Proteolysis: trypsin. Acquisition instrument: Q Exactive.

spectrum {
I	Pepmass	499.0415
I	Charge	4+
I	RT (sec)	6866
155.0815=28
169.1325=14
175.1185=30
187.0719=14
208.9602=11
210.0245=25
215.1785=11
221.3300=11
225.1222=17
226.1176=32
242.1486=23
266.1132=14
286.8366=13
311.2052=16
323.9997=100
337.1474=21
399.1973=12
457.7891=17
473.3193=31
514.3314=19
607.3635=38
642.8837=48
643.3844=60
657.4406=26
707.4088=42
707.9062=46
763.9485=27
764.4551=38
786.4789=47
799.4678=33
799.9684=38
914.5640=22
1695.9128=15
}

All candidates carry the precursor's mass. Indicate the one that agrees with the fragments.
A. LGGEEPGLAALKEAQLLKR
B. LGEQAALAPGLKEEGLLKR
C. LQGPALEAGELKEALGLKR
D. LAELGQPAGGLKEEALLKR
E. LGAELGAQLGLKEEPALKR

The peptide is LQGPALEAGELKEALGLKR (C). Counting the matched b and y ions gives 2 for A, 1 for B, 13 for C, 4 for D and 2 for E.

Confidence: firm
Fragment annotation: 175.1185 is y1 | 473.3193 is y4 | 657.4406 is y6 | 786.4789 is y7 | 914.5640 is y8 | 457.7891 is y8^2 | 514.3314 is y9^2 | 607.3635 is y11^2 | 642.8837 is y12^2 | 707.4088 is y13^2 | 763.9485 is y14^2 | 799.4678 is y15^2 | 242.1486 is b2 | 225.1222 is b2-NH3 | 155.0815 is int. GP | 187.0719 is int. GE | 226.1176 is int. GPA | 643.3844 is y12^2 13C | 707.9062 is y13^2 13C | 764.4551 is y14^2 13C | 799.9684 is y15^2 13C